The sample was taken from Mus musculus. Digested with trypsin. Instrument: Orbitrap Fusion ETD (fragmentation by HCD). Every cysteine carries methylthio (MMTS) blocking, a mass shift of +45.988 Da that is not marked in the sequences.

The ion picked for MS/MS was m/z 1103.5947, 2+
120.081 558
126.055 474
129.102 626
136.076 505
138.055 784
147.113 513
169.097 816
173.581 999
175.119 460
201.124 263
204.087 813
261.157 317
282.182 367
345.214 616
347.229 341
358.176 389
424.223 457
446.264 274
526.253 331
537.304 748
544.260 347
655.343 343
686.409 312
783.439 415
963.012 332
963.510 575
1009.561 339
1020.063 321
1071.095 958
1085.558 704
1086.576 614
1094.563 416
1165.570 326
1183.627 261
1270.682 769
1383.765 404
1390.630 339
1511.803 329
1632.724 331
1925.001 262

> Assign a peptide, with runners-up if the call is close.
PALPSTQQLSVDSVFVLYNK, probability 99%

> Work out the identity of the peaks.
169.097: b2
1270.682: y11
537.304: y4
129.102: y1-H2O
963.510: y17(2+) 13C
120.081: immonium F
147.113: y1
136.076: immonium Y
424.223: y3
783.439: y6
1383.765: y12
282.182: b3
655.343: PSTQQL internal
963.012: y17(2+)
1511.803: y13
261.157: y2
1925.001: y17
1183.627: y10

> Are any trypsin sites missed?
Missed sites: 0.